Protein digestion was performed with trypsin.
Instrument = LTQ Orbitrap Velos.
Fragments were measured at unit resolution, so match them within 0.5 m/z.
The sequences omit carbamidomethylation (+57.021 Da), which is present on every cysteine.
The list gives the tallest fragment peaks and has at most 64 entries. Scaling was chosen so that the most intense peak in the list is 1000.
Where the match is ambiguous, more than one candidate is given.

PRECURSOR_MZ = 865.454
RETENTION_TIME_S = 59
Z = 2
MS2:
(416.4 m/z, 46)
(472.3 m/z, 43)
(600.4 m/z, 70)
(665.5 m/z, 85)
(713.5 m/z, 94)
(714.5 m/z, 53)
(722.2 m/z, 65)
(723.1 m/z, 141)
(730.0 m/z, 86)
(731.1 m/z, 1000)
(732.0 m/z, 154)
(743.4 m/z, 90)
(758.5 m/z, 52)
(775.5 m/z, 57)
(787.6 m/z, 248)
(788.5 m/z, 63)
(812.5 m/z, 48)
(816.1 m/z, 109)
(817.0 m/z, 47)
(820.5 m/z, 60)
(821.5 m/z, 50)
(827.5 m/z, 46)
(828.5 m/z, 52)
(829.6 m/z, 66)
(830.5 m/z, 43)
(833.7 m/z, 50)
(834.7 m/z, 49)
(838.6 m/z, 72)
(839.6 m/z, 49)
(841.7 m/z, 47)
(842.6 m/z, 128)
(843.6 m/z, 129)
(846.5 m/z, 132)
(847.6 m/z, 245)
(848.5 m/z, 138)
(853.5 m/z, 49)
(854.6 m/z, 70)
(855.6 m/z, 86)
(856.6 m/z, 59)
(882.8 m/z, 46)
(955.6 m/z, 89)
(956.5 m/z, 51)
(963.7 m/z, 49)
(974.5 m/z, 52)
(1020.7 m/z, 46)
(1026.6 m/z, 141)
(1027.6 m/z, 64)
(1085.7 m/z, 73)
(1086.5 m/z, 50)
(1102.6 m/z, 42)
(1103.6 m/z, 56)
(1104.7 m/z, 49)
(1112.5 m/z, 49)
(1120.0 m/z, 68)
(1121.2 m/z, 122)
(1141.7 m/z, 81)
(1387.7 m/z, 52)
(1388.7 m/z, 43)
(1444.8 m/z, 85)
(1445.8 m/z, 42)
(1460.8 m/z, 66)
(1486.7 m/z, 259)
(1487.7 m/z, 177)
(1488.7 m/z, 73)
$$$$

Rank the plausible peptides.
#1 VWDSTDALELKEVPK [0.99]

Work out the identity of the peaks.
ion	m/z
y4	472.3
y5	600.4
y12^2	665.5
y6	713.5
y6 isotope	714.5
y13^2	723.1
y14^2	816.1
y7	842.6
y8	955.6
y8 isotope	956.5
y9	1026.6
y9 isotope	1027.6
a10	1102.6
b10-H2O	1112.5
y10	1141.7
b12	1387.7
b12 isotope	1388.7
y13	1444.8
y13 isotope	1445.8
b13	1486.7
b13 isotope	1487.7